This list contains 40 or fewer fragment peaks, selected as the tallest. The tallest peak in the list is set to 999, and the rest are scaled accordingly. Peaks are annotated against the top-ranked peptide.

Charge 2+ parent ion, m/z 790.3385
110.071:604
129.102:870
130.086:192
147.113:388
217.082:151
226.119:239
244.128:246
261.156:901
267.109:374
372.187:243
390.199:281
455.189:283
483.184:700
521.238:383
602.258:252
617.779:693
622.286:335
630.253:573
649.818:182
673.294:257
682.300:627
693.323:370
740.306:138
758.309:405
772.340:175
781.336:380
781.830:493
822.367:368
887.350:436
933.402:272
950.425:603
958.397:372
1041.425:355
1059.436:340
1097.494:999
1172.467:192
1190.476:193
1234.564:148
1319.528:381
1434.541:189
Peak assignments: 110.071 -> H immonium, 129.102 -> y1-H2O, 130.086 -> y1-NH3, 147.113 -> y1, 217.082 -> b2, 244.128 -> y2-NH3, 261.156 -> y2, 267.109 -> internal-EH, 372.187 -> y3-H2O, 390.199 -> y3, 455.189 -> a4, 483.184 -> b4, 521.238 -> y4, 602.258 -> a5, 617.779 -> y10++, 622.286 -> y5, 630.253 -> b5, 673.294 -> y11-H2O++, 682.300 -> y11++, 693.323 -> y6, 740.306 -> b6-H2O, 758.309 -> b6, 781.336 -> precursor-H2O++, 781.830 -> precursor-NH3++, 822.367 -> y7, 887.350 -> b7, 933.402 -> y8-NH3, 950.425 -> y8, 958.397 -> b8, 1041.425 -> b9-H2O, 1059.436 -> b9, 1097.494 -> y9, 1172.467 -> b10-H2O, 1190.476 -> b10, 1319.528 -> b11
Best candidate: TDEHFQEATMENK (prob. 0.99)
Formula: C65H98N18O26S
Theoretical neutral mass: 1578.6620 Da
Precursor error: +0.3 ppm
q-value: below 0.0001
Order not fixed by the main ion series: T1-D2

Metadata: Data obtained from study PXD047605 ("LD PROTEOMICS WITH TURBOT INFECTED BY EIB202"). Material from Scophthalmus maximus was analysed. Conditions of this sample: material: liver lipid droplets; time: 48 hours post-injection; treatment: PBS injection (control). The digesting enzyme was trypsin. How were the spectra acquired? On Q Exactive HF, using HCD.